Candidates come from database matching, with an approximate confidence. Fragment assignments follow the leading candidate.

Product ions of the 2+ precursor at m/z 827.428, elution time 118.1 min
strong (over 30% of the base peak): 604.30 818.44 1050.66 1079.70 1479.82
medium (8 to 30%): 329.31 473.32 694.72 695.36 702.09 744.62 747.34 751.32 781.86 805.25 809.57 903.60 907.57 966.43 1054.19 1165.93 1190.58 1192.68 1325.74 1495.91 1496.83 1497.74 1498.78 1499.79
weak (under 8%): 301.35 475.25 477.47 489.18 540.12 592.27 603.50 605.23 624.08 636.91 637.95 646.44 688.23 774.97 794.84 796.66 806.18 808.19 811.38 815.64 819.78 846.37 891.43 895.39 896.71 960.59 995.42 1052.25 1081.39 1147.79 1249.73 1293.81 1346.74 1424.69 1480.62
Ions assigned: y9 903.60; y10 1050.66; y12 1325.74; b1 329.31; b3 604.30; b4 751.32; b6 895.39; b7 966.43; b8 1079.70; b9 1192.68; b10 1293.81; b12 1479.82; y11-H2O 1147.79; b11-H2O 1346.74; a1 301.35; parent-H2O++ 818.44; b3 iso1 605.23
Putative peptide: (+229.16)-VC(+57.02)DFGSALLTADR
Reliability: 99%
PTMs: a TMT 6/10/11-plex tag on the N-terminus and carbamidomethylation on C2
Calculated mass: 1652.8395 Da
Share of listed intensity explained: 53%
Backbone bonds with an ion: 9 of 12

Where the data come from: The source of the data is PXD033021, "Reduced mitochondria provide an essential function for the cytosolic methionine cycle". The sample was obtained from Paratrimastix pyriformis. Recorded for this sample: material: cells; tmt channels: differential centrifugation subcellular fractions (LOPIT). Protease used: trypsin. Acquired on Orbitrap Fusion with CID. Fragments were measured at unit resolution, so match them within 0.5 m/z.